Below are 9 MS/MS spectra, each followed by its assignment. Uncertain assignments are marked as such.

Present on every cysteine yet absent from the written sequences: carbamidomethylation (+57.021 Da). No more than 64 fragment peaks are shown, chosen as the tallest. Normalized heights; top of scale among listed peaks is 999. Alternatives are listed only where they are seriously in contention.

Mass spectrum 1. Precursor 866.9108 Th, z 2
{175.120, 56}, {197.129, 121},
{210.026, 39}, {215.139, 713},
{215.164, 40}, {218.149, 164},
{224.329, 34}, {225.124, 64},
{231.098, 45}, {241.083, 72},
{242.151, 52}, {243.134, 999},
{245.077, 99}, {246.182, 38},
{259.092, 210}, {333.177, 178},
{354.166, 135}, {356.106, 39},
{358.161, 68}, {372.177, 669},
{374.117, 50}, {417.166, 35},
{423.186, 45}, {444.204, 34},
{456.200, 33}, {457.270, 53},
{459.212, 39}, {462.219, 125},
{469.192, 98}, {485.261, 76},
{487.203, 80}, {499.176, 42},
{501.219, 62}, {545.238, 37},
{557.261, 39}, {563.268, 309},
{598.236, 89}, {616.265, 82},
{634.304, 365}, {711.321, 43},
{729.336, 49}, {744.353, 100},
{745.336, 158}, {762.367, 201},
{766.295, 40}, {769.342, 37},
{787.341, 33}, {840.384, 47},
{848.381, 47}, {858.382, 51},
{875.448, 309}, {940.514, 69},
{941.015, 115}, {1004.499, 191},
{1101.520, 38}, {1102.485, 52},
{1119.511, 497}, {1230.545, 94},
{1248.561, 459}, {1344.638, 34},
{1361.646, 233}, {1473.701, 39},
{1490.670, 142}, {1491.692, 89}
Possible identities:
1) LEELEDELQATEDAK (99%)
Modified residues: none
Elemental formula: C72H117N17O32
Observed mass: 1731.807 Da
Peptide ends: one end was not made by the enzyme
Order taken from the database: L1-E2, A14-K15
Fragment ions:
- 215.139: a_2
- 218.149: y_2
- 225.124: b_2-H2O
- 231.098: int. TE
- 241.083: int. EE-H2O
- 242.151: int. LQ
- 243.134: b_2
- 245.077: int. ED
- 259.092: int. EE
- 333.177: y_3
- 354.166: b_3-H2O
- 358.161: int. LED
- 372.177: b_3
- 374.117: int. EDE
- 444.204: y_4-H2O
- 457.270: a_4
- 462.219: y_4
- 485.261: b_4
- 487.203: int. ELED
- 501.219: int. EELE
- 563.268: y_5
- 616.265: y_11-NH3^2
- 634.304: y_6
- 711.321: b_6-H2O
- 729.336: b_6
- 744.353: y_7-H2O
- 745.336: y_7-NH3
- 762.367: y_7
- 858.382: b_7
- 875.448: y_8
- 1004.499: y_9
- 1101.520: y_10-H2O
- 1102.485: y_10-NH3
- 1119.511: y_10
- 1230.545: y_11-H2O
- 1248.561: y_11
- 1361.646: y_12
- 1490.670: y_13

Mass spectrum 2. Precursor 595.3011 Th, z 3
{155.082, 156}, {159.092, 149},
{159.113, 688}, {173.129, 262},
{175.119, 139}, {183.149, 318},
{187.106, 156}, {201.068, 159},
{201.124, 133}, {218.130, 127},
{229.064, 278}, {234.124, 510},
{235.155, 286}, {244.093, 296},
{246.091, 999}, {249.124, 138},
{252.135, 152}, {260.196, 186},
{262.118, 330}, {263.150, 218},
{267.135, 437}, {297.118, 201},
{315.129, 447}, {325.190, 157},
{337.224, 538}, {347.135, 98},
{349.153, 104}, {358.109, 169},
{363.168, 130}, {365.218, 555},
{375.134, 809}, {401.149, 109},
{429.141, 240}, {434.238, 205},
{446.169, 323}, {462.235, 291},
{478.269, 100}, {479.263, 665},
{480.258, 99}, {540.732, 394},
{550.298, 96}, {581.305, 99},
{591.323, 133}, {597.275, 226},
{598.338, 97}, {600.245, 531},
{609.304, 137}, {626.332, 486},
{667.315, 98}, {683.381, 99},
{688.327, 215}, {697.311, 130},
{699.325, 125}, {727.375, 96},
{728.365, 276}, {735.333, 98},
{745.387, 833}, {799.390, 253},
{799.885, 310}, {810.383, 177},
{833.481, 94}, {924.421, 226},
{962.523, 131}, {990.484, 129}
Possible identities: unknown
Observed mass: 1782.881 Da

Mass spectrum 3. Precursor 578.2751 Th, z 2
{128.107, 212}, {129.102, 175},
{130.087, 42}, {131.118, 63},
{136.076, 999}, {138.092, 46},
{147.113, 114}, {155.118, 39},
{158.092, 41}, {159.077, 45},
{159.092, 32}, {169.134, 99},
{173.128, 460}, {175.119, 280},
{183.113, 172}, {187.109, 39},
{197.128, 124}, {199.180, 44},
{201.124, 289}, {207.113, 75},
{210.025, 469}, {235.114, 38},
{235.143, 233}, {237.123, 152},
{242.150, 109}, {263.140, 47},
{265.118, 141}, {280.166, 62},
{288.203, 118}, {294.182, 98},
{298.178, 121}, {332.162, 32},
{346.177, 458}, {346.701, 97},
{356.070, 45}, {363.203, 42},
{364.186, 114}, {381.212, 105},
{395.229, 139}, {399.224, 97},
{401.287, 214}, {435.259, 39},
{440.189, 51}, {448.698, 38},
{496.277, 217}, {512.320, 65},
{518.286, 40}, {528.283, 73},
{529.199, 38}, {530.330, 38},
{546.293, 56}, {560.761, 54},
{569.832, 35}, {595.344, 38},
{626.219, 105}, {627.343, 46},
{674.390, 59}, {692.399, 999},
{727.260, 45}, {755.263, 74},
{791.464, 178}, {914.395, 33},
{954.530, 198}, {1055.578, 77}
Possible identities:
1) LQMDNELLR + an aluminium ion in place of three protons (+23.958 Da) (site open) (40%)
Observed mass: 1154.536 Da
Fragment ions:
- 158.092: y_1-NH3
- 175.119: y_1
- 242.150: b_2
- 288.203: y_2
- 401.287: y_3
- 448.698: y_7-H2O^2
- 512.320: y_4-H2O
- 530.330: y_4
- 626.219: b_5
- 627.343: y_5-NH3
- 755.263: b_6
- 914.395: y_7

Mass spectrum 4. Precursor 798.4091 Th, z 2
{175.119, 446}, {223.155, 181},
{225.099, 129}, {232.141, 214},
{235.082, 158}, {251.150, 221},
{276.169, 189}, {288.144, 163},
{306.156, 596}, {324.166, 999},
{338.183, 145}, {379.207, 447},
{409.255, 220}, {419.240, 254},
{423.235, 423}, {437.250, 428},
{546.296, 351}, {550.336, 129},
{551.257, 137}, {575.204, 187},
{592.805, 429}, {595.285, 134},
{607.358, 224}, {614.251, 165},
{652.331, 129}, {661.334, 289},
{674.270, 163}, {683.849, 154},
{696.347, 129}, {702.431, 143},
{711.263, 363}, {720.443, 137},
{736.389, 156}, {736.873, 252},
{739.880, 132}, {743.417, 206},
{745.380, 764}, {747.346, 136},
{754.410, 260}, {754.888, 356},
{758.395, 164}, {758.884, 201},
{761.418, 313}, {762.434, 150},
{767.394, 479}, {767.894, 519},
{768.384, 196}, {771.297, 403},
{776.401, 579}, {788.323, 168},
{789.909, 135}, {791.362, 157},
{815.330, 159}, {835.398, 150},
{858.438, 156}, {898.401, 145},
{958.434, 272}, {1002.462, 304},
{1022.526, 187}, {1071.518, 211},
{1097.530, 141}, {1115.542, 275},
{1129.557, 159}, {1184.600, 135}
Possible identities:
1) VSHLLGINVTDFTR, carrying an aluminium ion in place of three protons (+23.958 Da) at an undetermined site (90%)
Protein: Myosin-9 (MYH9, P35579)
Observed mass: 1594.804 Da
Fragment ions:
- 175.119: y_1
- 276.169: y_2
- 306.156: b_3-H2O
- 324.166: b_3
- 338.183: int. SHL
- 409.255: a_4
- 419.240: b_4-H2O
- 423.235: y_3
- 437.250: b_4
- 550.336: b_5
- 607.358: b_6
- 696.347: y_12-H2O^2
- 702.431: b_7-H2O
- 720.443: b_7
- 739.880: y_13-H2O^2
- 789.909: p-NH3^2

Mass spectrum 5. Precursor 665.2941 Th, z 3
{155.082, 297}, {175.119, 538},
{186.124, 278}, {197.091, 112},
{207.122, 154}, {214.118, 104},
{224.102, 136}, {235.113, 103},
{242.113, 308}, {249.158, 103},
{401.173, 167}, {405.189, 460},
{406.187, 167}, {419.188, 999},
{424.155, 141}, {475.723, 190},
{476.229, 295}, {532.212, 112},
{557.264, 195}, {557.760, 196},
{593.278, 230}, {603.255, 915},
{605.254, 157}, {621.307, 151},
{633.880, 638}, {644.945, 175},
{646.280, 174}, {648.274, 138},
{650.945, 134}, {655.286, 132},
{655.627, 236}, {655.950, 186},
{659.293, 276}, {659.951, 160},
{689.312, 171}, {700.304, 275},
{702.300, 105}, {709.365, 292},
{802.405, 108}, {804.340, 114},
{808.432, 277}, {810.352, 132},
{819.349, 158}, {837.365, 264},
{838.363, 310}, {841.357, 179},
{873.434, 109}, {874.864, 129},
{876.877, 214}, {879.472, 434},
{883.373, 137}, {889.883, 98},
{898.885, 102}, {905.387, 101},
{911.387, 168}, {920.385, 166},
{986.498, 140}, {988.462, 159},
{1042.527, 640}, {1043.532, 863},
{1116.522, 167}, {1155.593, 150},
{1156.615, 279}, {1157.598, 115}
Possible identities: no confident match
Observed mass: 1992.860 Da

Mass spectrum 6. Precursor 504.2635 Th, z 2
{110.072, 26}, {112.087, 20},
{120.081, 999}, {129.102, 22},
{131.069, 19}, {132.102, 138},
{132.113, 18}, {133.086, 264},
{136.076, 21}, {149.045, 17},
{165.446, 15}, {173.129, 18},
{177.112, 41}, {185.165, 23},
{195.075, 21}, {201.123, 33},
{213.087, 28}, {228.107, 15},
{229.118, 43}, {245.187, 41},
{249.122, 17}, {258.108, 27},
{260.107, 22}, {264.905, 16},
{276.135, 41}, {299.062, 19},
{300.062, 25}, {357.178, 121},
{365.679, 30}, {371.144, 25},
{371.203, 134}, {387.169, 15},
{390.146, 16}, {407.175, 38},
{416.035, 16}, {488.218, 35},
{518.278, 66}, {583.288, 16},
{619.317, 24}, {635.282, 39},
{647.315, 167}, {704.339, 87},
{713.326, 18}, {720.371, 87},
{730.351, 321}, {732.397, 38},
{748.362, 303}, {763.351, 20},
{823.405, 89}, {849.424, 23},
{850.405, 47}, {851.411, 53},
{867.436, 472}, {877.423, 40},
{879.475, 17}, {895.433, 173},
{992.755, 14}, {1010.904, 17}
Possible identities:
1) VEQMFQIL (85%)
Modified residues: none
Elemental formula: C46H74N10O13S
Protein: Protein unc-45 homolog A (UNC45A, Q9H3U1)
Observed mass: 1006.512 Da
Peptide ends: one end was not made by the enzyme
Order taken from the database: V1-E2
Fragment ions:
- 120.081: immonium F
- 132.102: y_1
- 201.123: a_2
- 229.118: b_2
- 245.187: y_2
- 357.178: b_3
- 407.175: int. QMF
- 488.218: b_4
- 635.282: b_5
- 763.351: b_6

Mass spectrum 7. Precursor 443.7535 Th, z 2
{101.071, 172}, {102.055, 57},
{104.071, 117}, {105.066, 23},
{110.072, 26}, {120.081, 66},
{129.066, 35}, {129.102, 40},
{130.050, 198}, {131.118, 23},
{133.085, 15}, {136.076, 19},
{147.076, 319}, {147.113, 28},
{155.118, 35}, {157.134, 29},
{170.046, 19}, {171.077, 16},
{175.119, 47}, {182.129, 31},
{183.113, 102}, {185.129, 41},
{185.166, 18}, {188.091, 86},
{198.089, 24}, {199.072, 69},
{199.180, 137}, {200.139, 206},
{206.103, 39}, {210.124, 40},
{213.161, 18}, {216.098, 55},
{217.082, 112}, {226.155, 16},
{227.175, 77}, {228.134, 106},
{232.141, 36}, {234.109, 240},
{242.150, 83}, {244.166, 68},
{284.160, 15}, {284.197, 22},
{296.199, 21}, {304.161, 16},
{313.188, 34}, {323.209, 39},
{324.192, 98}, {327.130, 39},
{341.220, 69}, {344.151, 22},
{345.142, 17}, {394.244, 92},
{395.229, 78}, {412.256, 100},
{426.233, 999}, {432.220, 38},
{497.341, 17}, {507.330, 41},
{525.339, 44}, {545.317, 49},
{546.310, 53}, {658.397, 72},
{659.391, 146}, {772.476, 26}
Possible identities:
1) QVLALQSQ (99%)
Modified residues: none
Elemental formula: C38H67N11O13
Protein: Myosin-10 (MYH10, P35580)
Observed mass: 885.492 Da
Peptide ends: one end was not made by the enzyme
Order taken from the database: Q1-V2
Fragment ions:
- 101.071: a_1
- 129.066: y_1-H2O
- 130.050: y_1-NH3
- 147.076: y_1
- 157.134: int. LA-CO
- 185.129: int. LA
- 185.166: int. VL-CO
- 200.139: a_2
- 210.124: b_2-H2O
- 213.161: int. VL
- 216.098: y_2-H2O
- 217.082: y_2-NH3
- 228.134: b_2
- 234.109: y_2
- 242.150: int. LQ
- 284.197: int. VLA
- 313.188: int. ALQ
- 323.209: b_3-H2O
- 324.192: b_3-NH3
- 341.220: b_3
- 345.142: y_3-NH3
- 394.244: b_4-H2O
- 395.229: b_4-NH3
- 412.256: b_4
- 497.341: a_5
- 507.330: b_5-H2O
- 525.339: b_5

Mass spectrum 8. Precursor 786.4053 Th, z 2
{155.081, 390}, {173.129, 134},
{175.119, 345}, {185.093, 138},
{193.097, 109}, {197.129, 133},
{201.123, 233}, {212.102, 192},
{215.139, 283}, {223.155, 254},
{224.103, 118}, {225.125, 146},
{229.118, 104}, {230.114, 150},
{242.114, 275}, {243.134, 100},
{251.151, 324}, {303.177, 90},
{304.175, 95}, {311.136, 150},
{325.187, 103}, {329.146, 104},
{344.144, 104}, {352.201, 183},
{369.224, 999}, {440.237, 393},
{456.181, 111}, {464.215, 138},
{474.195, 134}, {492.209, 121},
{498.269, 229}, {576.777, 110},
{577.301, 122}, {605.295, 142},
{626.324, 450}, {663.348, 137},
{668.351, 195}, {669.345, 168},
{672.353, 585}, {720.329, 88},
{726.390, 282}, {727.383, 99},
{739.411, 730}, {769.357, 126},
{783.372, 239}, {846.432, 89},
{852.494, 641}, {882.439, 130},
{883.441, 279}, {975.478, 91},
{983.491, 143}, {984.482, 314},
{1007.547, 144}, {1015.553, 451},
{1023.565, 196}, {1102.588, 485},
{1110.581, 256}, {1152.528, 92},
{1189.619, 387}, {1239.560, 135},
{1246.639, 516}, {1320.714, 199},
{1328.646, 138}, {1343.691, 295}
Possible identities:
1) LDPGSSYLLQEPPR (99%)
Modified residues: none
Elemental formula: C70H110N18O23
Protein: PRKC apoptosis WT1 regulator protein (PAWR, Q96IZ0)
Observed mass: 1570.796 Da
Peptide ends: one end was not made by the enzyme
Order taken from the database: L1-D2
Fragment ions:
- 155.081: int. PG
- 175.119: y_1
- 201.123: a_2
- 224.103: int. PGS-H2O
- 229.118: b_2
- 242.114: int. PGS
- 329.146: int. PGSS
- 352.201: y_3-NH3
- 369.224: y_3
- 492.209: int. PGSSY
- 498.269: y_4
- 605.295: int. PGSSYL
- 626.324: y_5
- 663.348: y_12-H2O^2
- 672.353: y_12^2
- 739.411: y_6
- 852.494: y_7
- 1015.553: y_8
- 1102.588: y_9
- 1189.619: y_10
- 1246.639: y_11
- 1343.691: y_12

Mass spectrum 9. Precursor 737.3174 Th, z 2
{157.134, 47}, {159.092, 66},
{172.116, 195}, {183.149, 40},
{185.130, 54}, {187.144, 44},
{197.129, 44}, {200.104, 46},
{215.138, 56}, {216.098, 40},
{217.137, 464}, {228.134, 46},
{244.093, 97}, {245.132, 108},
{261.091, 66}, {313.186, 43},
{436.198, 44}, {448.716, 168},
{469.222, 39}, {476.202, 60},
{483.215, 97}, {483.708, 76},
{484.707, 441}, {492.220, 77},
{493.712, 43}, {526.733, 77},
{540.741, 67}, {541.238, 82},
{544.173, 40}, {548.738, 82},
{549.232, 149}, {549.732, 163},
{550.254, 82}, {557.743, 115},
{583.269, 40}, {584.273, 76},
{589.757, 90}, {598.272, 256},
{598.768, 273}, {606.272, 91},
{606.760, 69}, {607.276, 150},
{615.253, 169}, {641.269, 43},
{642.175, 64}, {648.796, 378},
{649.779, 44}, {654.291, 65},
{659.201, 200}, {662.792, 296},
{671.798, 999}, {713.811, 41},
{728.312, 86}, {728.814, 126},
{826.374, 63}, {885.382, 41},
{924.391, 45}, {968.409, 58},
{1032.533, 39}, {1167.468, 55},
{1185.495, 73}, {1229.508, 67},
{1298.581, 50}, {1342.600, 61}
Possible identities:
1) MLDQTLLDLNEM with a calcium ion in place of two protons (+37.947 Da); the site is not settled (40%)
Observed mass: 1472.620 Da
Fragment ions:
- 217.137: a_2
- 245.132: b_2
- 544.173: y_4
- 642.175: y_5-NH3
- 659.201: y_5
- 728.312: p-H2O^2
- 728.814: p-NH3^2
- 885.382: y_7
- 968.409: y_8-H2O
- 1229.508: y_10
- 1342.600: y_11

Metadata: The sample analysed here came from Homo sapiens. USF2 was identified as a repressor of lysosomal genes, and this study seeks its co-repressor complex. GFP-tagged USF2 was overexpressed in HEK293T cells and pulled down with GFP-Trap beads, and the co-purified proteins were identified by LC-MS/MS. Experimental condition: strain: HEK293T; material: cells; genotype: overexpression of GFP-USF2; treatment: GFP-Trap pull-down (bait GFP-USF2); extract: GFP-Trap eluate. Enzyme: trypsin. The peptide ions were fragmented by HCD; the mass spectrometer was Orbitrap Exploris 240.